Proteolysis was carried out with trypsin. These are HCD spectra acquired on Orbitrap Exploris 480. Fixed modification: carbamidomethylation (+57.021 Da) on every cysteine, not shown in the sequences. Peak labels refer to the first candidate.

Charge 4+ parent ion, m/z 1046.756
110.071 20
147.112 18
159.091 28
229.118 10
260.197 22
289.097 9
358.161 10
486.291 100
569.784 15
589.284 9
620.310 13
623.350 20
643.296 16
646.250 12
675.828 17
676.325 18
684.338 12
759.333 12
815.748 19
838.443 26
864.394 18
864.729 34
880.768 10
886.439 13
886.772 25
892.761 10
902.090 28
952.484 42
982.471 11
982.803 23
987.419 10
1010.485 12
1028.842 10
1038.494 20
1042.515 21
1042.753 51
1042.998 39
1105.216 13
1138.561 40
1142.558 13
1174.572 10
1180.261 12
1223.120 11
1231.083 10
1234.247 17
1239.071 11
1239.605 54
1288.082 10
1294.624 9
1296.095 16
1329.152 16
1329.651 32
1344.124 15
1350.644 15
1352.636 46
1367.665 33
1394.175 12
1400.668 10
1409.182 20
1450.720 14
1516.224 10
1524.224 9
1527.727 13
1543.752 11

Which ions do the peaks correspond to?
147.11  y_1 +K
260.20  y_2 +L
486.29  y_4 +PE
623.35  y_5 +H
838.44  y_7 +SQ
952.48  y_8 +N
1138.56  y_9 +W
569.78  y_9^2
1239.61  y_10 +T
620.31  y_10^2
1367.67  y_11 +Q
684.34  y_11^2
1223.12  y_21^2
815.75  y_21^3
1329.15  y_23^2 +PD
886.44  y_23^3
1028.84  y_27^3
1142.56  y_30^3 +NNL
1180.26  y_31^3 +L
229.12  b_2 +LN[+0.9840]
358.16  b_3 +E
646.25  b_5 +CQ
759.33  b_6 +L
987.42  b_8 +NN
1239.07  b_21^2
1296.10  b_23^2 +GG
864.39  b_23^3
1352.64  b_24^2 +L
902.09  b_24^3
1409.18  b_25^2 +I
982.47  b_26^3 +Q
1350.64  y_11-17
675.83  y_11-17^2
1344.12  b_24-17^2
1400.67  b_25-17^2
289.10  internal CQ
110.07  imm H
159.09  imm W
676.33  y_11-17^2 13C
864.73  b_23^3 13C
886.77  y_23^3 13C
982.80  b_26^3 13C
1329.65  y_23^2 13C

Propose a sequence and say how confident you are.
LN[+0.9840]ECQLNNLNALEPDHRVESEGGLIQTWNSQHPELK
Confidence: confident

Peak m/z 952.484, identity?
m/z 952.484 = y_8; the last 8 residues (NSQHPELK), charge 1+.

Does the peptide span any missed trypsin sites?
The count is 1, after R17.